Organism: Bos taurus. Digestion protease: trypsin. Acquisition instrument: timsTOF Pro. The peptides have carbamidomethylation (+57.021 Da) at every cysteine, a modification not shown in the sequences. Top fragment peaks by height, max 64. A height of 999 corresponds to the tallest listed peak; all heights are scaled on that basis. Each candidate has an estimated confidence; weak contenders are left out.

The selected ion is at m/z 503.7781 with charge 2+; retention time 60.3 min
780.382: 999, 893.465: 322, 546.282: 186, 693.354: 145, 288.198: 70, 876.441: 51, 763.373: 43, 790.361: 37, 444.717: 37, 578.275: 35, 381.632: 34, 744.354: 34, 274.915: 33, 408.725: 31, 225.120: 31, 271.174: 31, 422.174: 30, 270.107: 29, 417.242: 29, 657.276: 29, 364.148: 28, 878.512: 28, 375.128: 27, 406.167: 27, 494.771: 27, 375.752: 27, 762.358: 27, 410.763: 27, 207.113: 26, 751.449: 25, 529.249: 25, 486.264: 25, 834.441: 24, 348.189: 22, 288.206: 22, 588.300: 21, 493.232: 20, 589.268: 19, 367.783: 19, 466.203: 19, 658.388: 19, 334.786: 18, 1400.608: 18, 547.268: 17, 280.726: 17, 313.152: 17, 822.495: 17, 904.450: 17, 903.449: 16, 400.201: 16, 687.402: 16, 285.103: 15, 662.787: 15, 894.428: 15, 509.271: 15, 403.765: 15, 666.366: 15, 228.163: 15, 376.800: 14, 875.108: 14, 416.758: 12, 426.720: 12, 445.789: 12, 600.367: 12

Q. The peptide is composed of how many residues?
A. Residue count: 8.

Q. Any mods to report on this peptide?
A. No modifications to list.

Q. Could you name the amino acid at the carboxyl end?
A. R (arginine).

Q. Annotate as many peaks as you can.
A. y2 = 288.206, y3 = 417.242, y4 = 546.282, y5 = 693.354, y6 = 780.382, y7 = 893.465, y2-NH3 = 271.174, y7-NH3 = 876.441, prec-H2O²⁺ = 494.771, internal LSF = 348.189, internal SFE = 364.148

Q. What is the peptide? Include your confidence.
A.
- LLSFEELR - very strong